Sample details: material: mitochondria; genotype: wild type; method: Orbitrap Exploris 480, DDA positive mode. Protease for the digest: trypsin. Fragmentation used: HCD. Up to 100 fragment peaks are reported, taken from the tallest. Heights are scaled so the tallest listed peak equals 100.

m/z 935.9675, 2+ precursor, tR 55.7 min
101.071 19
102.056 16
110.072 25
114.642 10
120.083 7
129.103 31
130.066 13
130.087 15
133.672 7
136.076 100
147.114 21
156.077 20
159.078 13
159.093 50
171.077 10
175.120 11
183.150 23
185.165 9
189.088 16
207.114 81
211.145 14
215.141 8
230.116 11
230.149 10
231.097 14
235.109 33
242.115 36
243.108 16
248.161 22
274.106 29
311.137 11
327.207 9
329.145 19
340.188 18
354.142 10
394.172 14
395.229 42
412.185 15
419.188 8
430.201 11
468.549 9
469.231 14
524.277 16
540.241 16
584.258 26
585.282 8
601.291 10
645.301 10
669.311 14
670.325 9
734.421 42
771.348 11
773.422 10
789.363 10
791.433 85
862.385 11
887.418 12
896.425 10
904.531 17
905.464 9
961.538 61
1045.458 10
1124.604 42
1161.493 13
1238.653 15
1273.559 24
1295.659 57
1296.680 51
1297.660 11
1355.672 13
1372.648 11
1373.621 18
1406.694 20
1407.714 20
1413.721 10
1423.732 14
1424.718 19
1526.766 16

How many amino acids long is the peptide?
It has 18 residues.

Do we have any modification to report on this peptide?
No, nothing to report.

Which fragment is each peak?
y1 = 147.114 | y2 = 248.161 | y3 = 395.229 | y4 = 524.277 | y6 = 734.421 | y7 = 791.433 | y8 = 904.531 | y9 = 961.538 | y10 = 1124.604 | y11 = 1238.653 | y12 = 1295.659 | y13 = 1423.732 | b2 = 159.078 | y1-H2O = 129.103 | y1-NH3 = 130.087 | y2-H2O = 230.149 | y7-H2O = 773.422 | y13-NH3 = 1406.694 | b3-H2O = 242.115 | b4-H2O = 329.145 | b5-H2O = 430.201 | internal TS-H2O = 171.077 | internal PL-CO = 183.150 | internal TS = 189.088 | internal PL = 211.145 | internal TQ = 230.116 | internal PLE = 340.188 | immonium Q = 101.071 | immonium E = 102.056 | immonium F = 120.083 | immonium Y = 136.076

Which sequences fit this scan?
1) GTTSTQGNYGLGPLEFTK: 99%

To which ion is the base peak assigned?
m/z 136.076 is labelled immonium Y, which refers to the immonium ion of tyrosine.

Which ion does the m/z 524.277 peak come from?
The ion y4 gives the peak at m/z 524.277; it corresponds to the last 4 residues (EFTK), charge 1+.